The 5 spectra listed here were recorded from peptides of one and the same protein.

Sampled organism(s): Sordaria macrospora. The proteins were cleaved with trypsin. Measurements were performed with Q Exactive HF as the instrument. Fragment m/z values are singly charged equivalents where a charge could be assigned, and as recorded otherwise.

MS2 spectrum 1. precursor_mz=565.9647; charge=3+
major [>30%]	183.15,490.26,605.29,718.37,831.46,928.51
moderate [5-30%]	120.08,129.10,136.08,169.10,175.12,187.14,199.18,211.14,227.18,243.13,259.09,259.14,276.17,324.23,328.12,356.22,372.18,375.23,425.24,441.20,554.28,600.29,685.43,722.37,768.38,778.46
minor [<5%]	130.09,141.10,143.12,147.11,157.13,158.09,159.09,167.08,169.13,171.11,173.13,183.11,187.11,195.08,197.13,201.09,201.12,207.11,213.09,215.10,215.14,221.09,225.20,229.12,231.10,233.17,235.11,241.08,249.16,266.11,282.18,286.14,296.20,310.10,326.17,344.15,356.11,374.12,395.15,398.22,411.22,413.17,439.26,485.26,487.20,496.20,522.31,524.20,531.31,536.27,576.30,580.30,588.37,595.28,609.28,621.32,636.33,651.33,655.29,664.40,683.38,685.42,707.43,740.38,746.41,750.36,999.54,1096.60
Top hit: ILEES(fo)PAPLLDDVTR [90%]
Peak identities: 928.51 y8; 718.37 y6; 605.29 y5; 831.46 y7; 490.26 y4; 183.15 internal PL-CO; 375.23 y3; 554.28 internal PLLDD; 199.18 a2; 768.38 b7; 211.14 internal PL; 227.18 b2; 175.12 y1; 243.13 internal LE; 169.10 internal PA; 259.09 internal EE; 324.23 internal PLL; 259.14 y2-NH3; 356.22 b3; 276.17 y2; 600.29 b5; 372.18 internal LEE; 201.12 internal VT; 241.08 internal EE-H2O; 485.26 b4; 215.14 internal LE-CO; 374.12 internal EES(fo); 195.08 internal S(fo)P-H2O; 1096.60 y10; 439.26 internal PLLD; 141.10 internal PA-CO; 282.18 internal APL; 173.13 internal VT-CO; 187.11 internal DV-CO; 158.09 y1-NH3; 487.20 internal LEES(fo); 413.17 internal ES(fo)PA; 356.11 internal EES(fo)-H2O; 229.12 internal LD; 344.15 internal LDD; 183.11 internal VT-H2O; 213.09 internal S(fo)P; 215.10 internal DV; 740.38 a7; 231.10 internal EE-CO; 750.36 b7-H2O

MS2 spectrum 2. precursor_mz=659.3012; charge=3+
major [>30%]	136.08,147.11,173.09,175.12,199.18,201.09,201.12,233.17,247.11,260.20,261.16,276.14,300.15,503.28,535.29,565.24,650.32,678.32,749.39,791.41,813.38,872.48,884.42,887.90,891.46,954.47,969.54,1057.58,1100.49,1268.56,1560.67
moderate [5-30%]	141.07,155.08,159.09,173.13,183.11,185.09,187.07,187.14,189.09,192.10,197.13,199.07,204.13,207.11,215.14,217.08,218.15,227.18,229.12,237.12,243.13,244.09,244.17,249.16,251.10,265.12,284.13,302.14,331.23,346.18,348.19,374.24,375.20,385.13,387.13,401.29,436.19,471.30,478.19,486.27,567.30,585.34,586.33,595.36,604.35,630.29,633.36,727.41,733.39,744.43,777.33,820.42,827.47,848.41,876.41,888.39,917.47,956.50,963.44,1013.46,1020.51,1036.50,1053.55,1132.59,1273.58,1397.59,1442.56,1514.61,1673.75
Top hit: AGFVEGDTVSEAYDGM(ox)IAK [99%]
Peak identities: 136.08 Y immonium; 147.11 y1; 650.32 y6; 813.38 y7; 884.42 y8; 535.29 y5; 201.12 y2-NH3; 276.14 b3; 1100.49 y10; 331.23 y3; 1036.50 y10-CH4SO; 820.42 y8-CH4SO; 471.30 y5-CH4SO; 218.15 y2; 1013.46 y9; 375.20 b4; 848.41 a9; 963.44 b10; 876.41 b9

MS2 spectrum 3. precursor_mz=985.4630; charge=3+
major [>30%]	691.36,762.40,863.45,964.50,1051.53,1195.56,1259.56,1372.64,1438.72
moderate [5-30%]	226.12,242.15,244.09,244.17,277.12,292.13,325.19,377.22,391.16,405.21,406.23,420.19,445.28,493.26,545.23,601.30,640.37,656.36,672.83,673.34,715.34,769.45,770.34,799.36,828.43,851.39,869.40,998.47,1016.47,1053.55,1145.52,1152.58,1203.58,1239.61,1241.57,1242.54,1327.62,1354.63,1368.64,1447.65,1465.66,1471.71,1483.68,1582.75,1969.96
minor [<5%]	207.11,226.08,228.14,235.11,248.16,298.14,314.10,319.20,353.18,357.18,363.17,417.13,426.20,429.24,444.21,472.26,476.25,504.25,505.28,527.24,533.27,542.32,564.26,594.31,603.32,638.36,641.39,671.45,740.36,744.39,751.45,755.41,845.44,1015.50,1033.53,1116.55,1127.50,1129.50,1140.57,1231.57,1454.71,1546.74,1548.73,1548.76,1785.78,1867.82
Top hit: EGDDKPQVFENIVS(fo)ESTSTTAPTSSATK [90%]
Peak identities: 691.36 y7; 1259.56 b11; 1372.64 b12; 1051.53 y11; 762.40 y8; 863.45 y9; 964.50 y10; 1152.58 y12; 869.40 b8; 1483.68 y15; 1354.63 b12-H2O; 1145.52 b10; 851.39 b8-H2O; 1242.54 b11-NH3; 1239.61 y13; 391.16 internal FEN; 1016.47 b9; 1582.75 y16; 998.47 b9-H2O; 1471.71 b13; 1465.66 y15-H2O; 493.26 y5; 715.34 internal PQVFEN; 770.34 b7; 406.23 y4; 277.12 internal FE; 226.12 internal PQ; 325.19 internal PQV; 244.09 internal EN; 1368.64 y14; 601.30 internal PQVFE; 228.14 internal QV; 248.16 y2; 319.20 y3; 426.20 b8-H2O++; 1231.57 b23++; 594.31 y6; 444.21 internal PTSSA; 504.25 internal QVFE; 1785.78 b16-NH3; 744.39 y8-H2O; 357.18 internal ENI; 1127.50 b10-H2O; 845.44 y9-H2O; 564.26 b10-H2O++; 417.13 b4; 1033.53 y11-H2O; 226.08 internal EN-H2O; 472.26 internal PQVF

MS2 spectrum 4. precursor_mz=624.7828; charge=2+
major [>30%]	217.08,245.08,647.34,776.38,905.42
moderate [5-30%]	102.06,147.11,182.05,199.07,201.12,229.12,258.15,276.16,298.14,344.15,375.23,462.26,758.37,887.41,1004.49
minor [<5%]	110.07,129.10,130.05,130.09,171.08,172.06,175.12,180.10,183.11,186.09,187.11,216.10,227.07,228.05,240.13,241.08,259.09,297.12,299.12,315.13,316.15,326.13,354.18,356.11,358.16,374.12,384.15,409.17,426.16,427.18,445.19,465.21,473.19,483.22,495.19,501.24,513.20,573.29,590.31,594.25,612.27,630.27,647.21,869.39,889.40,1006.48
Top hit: N(deam)EVEEGQSVEK [95%]
Peak identities: 245.08 b2; 905.42 y8; 217.08 a2; 776.38 y7; 647.34 y6; 1004.49 y9; 229.12 internal EV; 462.26 y4; 887.41 y8-H2O; 201.12 internal EV-CO; 276.16 y2; 102.06 E immonium; 344.15 b3; 147.11 y1; 258.15 y2-H2O; 758.37 y7-H2O; 375.23 y3; 129.10 y1-H2O; 228.05 b2-NH3; 315.13 internal EGQ; 130.09 y1-NH3; 358.16 internal EVE; 473.19 b4; 259.09 internal EE; 241.08 internal EE-H2O; 297.12 internal EGQ-H2O; 445.19 a4; 316.15 a3; 186.09 internal GQ; 573.29 y5-NH3; 326.13 b3-H2O; 216.10 internal QS; 227.07 b2-H2O; 187.11 internal SV

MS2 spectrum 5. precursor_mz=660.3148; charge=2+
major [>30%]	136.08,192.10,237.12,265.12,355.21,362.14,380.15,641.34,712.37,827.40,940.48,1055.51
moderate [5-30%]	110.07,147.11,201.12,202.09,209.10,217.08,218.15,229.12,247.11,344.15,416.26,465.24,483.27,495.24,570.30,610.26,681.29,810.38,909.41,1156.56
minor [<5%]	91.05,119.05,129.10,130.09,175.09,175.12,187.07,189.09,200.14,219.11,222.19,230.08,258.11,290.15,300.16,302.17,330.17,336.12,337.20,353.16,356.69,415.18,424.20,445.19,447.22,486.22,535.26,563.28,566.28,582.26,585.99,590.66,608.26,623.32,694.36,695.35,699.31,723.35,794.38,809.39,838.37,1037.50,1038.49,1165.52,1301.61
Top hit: YTDIDAASQHAK [99%]
Peak identities: 827.40 y8; 136.08 Y immonium; 380.15 b3; 237.12 a2; 1055.51 y10; 712.37 y7; 362.14 b3-H2O; 265.12 b2; 641.34 y6; 355.21 y3; 940.48 y9; 570.30 y5; 201.12 y2-NH3; 1156.56 y11; 247.11 b2-H2O; 209.10 internal HA; 217.08 internal TD; 218.15 y2; 229.12 internal DI; 344.15 internal DID; 810.38 y8-NH3; 147.11 y1; 483.27 y4; 110.07 H immonium; 424.20 internal ASQH; 445.19 internal TDID; 809.39 y8-H2O; 1037.50 y10-H2O; 300.16 internal IDA; 608.26 b5; 330.17 internal TDI; 258.11 internal DAA; 353.16 internal SQH; 129.10 y1-H2O; 1038.49 y10-NH3; 200.14 y2-H2O; 415.18 internal DIDA; 695.35 y7-NH3; 130.09 y1-NH3; 337.20 y3-H2O; 189.09 internal TD-CO; 694.36 y7-H2O; 623.32 y6-H2O; 187.07 internal DA; 356.69 y7++

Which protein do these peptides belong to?
Uncharacterized protein (SMACR_01282, A0A8S8ZXI4).

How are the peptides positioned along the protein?
YTDIDAASQHAK (83-94), ILEESPAPLLDDVTR (288-302), AGFVEGDTVSEAYDGMIAK (426-444), EGDDKPQVFENIVSESTSTTAPTSSATK (586-613), NEVEEGQSVEK (682-692).

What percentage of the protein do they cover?
A total of 85 of 743 residues (11%).